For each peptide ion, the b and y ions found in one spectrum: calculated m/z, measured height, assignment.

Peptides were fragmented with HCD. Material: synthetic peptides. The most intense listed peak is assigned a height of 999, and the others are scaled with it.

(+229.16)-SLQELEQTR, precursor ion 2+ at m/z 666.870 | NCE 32
[175.119, 729] (y1)
[276.167, 130] (y2)
[317.202, 529] (b1)
[388.201, 10] (y6(2+))
[404.225, 569] (y3)
[430.286, 360] (b2)
[533.268, 120] (y4)
[558.345, 420] (b3)
[646.352, 549] (y5)
[687.387, 999] (b4)
[775.394, 190] (y6)
[800.472, 480] (b5)
[903.453, 240] (y7)
[929.514, 599] (b6)
[1016.537, 270] (y8)
[1057.573, 220] (b7)
[1158.620, 160] (b8)

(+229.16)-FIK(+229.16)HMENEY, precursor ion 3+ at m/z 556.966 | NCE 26
[182.081, 204] (y1)
[311.124, 45] (y2)
[377.239, 23] (b1)
[424.294, 250] (b3(2+))
[425.167, 68] (y3)
[492.823, 999] (b4(2+))
[554.209, 23] (y4)
[558.344, 613] (b5(2+))
[622.865, 863] (b6(2+))
[679.886, 681] (b7(2+))
[744.408, 659] (b8(2+))
[822.309, 45] (y6)

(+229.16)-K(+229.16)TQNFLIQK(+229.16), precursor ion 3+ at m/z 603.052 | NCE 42
[294.218, 80] (b1(2+))
[344.742, 70] (b2(2+))
[376.276, 759] (y1)
[408.771, 310] (b3(2+))
[465.792, 999] (b4(2+))
[504.334, 639] (y2)
[539.326, 799] (b5(2+))
[595.869, 460] (b6(2+))
[617.418, 490] (y3)
[652.411, 70] (b7(2+))
[688.476, 40] (b2)
[716.440, 50] (b8(2+))
[730.502, 220] (y4)
[877.571, 60] (y5)
[930.577, 140] (b4)
[991.614, 50] (y6)
[1077.646, 90] (b5)
[1190.730, 50] (b6)
[1220.720, 30] (y8)
[1303.814, 20] (b7)